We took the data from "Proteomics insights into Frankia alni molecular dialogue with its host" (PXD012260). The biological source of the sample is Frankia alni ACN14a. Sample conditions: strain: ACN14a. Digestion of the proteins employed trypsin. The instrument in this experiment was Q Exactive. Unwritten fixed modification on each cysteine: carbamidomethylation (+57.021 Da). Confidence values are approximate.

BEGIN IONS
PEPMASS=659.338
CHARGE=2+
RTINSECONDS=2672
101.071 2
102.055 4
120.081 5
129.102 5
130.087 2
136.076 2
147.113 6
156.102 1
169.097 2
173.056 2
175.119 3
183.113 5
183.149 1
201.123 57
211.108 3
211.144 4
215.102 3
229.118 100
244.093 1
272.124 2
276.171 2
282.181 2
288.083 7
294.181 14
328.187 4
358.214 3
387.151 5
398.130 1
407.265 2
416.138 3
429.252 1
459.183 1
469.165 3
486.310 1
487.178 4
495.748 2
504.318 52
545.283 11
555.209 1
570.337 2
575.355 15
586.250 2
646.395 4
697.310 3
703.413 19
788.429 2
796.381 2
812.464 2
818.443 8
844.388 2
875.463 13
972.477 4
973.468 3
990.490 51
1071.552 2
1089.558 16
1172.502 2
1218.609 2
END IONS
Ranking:
#1 VEVN[+0.9840]GDGAAPLFK (0.99)
Calculated mass: 1316.6612 Da | Intensity explained: 91% | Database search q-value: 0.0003 | Source protein: Glutathione peroxidase (btuE, Q0RPU4) | Residues: 95-107 | Observed mass: 1316.661 Da | Residues whose order the peaks leave open: none
Peak annotations: 102.06: immonium E | 120.08: immonium F | 129.10: y1-H2O | 130.09: y1-NH3 | 147.11: y1 | 169.10: internal AP | 173.06: internal N[+0.9840]G | 183.15: internal PL-CO | 201.12: a2 | 211.11: b2-H2O | 211.14: internal PL | 215.10: internal VN[+0.9840] | 229.12: b2 | 244.09: internal DGA | 272.12: internal VN[+0.9840]G | 276.17: y2-H2O | 282.18: internal APL | 288.08: internal N[+0.9840]GD | 294.18: y2 | 328.19: b3 | 358.21: internal PLF | 387.15: internal VN[+0.9840]GD | 407.27: y3 | 429.25: internal APLF | 486.31: y4-H2O | 495.75: y10^2 | 504.32: y4 | 545.28: y11^2 | 575.36: y5 | 646.40: y6 | 703.41: y7 | 818.44: y8 | 875.46: y9 | 972.48: y10-H2O | 973.47: y10-NH3 | 990.49: y10 | 1071.55: y11-H2O | 1089.56: y11 | 1218.61: y12